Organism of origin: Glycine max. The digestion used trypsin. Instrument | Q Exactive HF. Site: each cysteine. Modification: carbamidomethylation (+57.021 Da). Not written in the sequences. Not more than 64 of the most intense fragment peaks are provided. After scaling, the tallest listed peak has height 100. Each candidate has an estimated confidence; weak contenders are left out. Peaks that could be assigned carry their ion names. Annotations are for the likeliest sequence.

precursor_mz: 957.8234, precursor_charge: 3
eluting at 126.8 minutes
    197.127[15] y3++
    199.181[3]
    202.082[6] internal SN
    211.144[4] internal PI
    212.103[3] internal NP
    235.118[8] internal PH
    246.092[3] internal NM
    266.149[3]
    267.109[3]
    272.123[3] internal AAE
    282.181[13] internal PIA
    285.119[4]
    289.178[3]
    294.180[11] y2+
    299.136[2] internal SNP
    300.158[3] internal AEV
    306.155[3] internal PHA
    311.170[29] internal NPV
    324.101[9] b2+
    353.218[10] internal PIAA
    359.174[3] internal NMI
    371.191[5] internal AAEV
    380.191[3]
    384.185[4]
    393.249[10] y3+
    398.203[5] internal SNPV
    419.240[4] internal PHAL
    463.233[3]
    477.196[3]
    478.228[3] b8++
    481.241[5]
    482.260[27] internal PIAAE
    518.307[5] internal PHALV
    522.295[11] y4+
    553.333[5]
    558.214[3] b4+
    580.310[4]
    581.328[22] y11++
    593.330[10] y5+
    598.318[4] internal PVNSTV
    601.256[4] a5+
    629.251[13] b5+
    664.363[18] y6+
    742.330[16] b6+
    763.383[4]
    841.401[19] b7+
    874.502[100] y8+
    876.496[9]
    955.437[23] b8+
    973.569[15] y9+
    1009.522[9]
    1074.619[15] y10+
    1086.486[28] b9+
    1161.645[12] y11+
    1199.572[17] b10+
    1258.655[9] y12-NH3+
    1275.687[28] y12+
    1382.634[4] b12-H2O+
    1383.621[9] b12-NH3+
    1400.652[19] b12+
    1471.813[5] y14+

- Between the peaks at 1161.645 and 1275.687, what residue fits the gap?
  The separation is 114.042, consistent with asparagine (N) at residue mass 114.043.

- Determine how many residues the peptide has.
  Length: 26 residues.

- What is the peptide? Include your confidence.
  1. YCPHALVNMISNPVNSTVPIAAEVFK (prob. 0.99)

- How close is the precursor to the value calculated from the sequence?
  We calculate m/z 957.8226, so the error is +0.9 ppm.

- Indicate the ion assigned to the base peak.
  The ion y8+ gives the peak at m/z 874.502; it corresponds to the last 8 residues (PIAAEVFK), charge 1+.

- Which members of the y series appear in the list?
  y2, y3, y4, y5, y6, y8, y9, y10, y11, y12 and y14.

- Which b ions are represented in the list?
  b2, b4, b5, b6, b7, b8, b9, b10 and b12.